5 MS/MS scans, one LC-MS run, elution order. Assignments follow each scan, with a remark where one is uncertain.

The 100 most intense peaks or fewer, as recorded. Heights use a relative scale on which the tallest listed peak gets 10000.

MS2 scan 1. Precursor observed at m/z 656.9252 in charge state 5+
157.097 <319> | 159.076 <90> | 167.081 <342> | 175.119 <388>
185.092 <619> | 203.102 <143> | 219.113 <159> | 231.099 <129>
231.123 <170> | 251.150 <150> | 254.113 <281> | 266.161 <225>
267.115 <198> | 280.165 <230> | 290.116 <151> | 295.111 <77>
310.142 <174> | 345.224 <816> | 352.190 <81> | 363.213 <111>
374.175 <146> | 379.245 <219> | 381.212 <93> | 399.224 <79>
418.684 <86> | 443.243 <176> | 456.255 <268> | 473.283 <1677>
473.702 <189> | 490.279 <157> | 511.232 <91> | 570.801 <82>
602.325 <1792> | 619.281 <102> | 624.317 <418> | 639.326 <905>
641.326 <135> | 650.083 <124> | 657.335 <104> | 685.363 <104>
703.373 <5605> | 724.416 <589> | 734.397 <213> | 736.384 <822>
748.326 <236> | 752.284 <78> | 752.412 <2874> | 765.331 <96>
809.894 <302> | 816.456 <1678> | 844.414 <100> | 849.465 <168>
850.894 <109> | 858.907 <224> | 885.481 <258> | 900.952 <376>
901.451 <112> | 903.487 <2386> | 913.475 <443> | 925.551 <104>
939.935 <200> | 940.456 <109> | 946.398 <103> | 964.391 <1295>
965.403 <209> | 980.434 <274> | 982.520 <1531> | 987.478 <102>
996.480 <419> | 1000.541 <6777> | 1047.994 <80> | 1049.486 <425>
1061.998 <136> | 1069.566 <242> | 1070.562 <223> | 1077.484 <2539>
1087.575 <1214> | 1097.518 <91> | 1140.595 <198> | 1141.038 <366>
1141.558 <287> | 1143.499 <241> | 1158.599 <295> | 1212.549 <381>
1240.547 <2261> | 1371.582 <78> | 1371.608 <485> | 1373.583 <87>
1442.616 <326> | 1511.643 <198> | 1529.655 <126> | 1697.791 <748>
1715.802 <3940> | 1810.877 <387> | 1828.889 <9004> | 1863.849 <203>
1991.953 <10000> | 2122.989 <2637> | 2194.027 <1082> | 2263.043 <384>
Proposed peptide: none found
Precursor neutral mass: 3279.590 Da

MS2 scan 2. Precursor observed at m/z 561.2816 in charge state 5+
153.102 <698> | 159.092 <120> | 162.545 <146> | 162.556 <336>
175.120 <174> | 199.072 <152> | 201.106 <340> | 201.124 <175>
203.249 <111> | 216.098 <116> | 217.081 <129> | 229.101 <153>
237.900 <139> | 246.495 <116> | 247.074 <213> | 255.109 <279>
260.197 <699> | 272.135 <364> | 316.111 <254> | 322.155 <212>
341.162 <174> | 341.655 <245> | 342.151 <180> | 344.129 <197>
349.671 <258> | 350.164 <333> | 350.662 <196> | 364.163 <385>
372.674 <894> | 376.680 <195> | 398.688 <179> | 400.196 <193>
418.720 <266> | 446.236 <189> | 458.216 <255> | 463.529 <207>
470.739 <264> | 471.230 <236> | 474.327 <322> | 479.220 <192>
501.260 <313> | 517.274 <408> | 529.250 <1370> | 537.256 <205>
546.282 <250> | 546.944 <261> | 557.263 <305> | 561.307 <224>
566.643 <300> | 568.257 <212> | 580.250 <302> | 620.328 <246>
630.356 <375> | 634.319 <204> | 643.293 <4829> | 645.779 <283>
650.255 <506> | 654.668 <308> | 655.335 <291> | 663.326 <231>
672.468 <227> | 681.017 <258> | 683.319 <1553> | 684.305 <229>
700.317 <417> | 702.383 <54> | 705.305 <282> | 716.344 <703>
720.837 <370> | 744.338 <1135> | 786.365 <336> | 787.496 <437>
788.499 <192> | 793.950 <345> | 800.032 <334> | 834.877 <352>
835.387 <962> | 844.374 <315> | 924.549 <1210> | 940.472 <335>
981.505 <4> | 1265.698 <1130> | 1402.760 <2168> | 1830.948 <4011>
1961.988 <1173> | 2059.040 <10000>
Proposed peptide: no confident match
Precursor neutral mass: 2801.372 Da

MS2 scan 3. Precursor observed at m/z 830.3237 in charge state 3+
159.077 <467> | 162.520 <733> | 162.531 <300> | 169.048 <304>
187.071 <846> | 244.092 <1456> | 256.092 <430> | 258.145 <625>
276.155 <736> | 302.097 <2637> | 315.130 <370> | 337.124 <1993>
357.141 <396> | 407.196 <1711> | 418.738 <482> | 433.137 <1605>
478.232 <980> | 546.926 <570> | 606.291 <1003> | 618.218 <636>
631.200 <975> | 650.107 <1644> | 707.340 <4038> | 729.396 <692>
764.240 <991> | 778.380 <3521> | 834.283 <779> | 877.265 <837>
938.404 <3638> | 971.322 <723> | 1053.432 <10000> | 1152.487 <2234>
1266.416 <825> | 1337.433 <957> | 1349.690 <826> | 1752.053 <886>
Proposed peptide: N[Deamidated]ADMSEDMQQDAVDC[Carbamidomethyl]ATQAMEK
Confidence: 0.99
Also possible: none
Monoisotopic mass: 2487.9498 Da
Intensity explained: 72%
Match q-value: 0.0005
Precursor neutral mass: 2487.949 Da
Order not shown by the fragments: N1-A2, S5-D7, M8-D11, A12-V13, E21-K22
Fragment ions: 276.155 [y2+] | 407.196 [y3+] | 478.232 [y4+] | 606.291 [y5+] | 707.340 [y6+] | 778.380 [y7+] | 938.404 [y8+] | 1053.432 [y9+] | 187.071 [b2+] | 302.097 [b3+] | 433.137 [b4+] | 764.240 [b7+] | 1266.416 [b11+] | 258.145 [y2-H2O+] | 631.200 [b6-H2O+] | 877.265 [b8-H2O+] | 159.077 [a2+] | 244.092 [QD internal] | 315.130 [QDA internal]

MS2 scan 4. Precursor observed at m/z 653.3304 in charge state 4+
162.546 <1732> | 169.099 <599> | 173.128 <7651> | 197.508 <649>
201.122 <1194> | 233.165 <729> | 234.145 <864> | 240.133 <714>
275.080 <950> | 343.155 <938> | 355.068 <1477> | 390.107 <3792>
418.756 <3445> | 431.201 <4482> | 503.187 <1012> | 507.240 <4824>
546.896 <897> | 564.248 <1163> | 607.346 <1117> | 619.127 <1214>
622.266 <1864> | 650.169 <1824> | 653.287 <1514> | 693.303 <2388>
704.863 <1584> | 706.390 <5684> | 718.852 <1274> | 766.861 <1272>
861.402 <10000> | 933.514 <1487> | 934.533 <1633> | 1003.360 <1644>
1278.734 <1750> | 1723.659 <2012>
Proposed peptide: SIC[Carbamidomethyl]NDILDVLDKHLIPAAN[Deamidated]SGESK
Confidence: 0.90
Also possible: none
Monoisotopic mass: 2609.3007 Da
Intensity explained: 39%
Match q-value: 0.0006
Precursor neutral mass: 2609.292 Da
Order not shown by the fragments: S1-I2, C3-I15, P16-A17, S20-E22, S23-K24
Fragment ions: 234.145 [y2+] | 507.240 [y5+] | 622.266 [y6+] | 693.303 [y7+] | 431.201 [y9++] | 201.122 [b2+] | 173.128 [a2+] | 169.099 [PA internal] | 240.133 [PAA internal] | 275.080 [C[Carbamidomethyl]N internal] | 390.107 [C[Carbamidomethyl]ND internal]

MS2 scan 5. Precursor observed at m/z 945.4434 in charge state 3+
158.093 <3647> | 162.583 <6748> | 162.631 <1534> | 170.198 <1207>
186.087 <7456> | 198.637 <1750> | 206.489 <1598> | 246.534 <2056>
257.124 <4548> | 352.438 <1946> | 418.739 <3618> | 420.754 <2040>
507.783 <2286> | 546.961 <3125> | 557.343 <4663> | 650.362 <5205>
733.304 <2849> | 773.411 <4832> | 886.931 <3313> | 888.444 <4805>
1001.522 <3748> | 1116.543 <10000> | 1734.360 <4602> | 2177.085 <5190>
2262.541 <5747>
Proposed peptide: NAAMADTFLEHMC[Carbamidomethyl]LLDIDSEPTIAR
Confidence: 0.90
Also possible: none
Monoisotopic mass: 2833.3085 Da
Intensity explained: 44%
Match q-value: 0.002
Protein match: Pyruvate kinase (LOC113118074, A0A6P6RBU5)
Protein positions: 109-133
Precursor neutral mass: 2833.308 Da
Order not shown by the fragments: N1-A2, M4-L15, S19-E20, P21-R25
Fragment ions: 557.343 [y5+] | 773.411 [y7+] | 888.444 [y8+] | 1001.522 [y9+] | 1116.543 [y10+] | 186.087 [b2+] | 257.124 [b3+] | 158.093 [a2+]

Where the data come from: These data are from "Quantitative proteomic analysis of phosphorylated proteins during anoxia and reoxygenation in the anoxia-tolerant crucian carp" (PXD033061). Sample origin: Carassius carassius. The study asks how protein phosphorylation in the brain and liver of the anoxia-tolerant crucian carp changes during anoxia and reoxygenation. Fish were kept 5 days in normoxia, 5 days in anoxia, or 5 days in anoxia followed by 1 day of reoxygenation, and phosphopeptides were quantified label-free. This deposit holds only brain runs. Conditions of this sample: material: brain; extract: phosphopeptides (TiO2 enrichment). The sample was digested using trypsin. The instrument used was Q Exactive.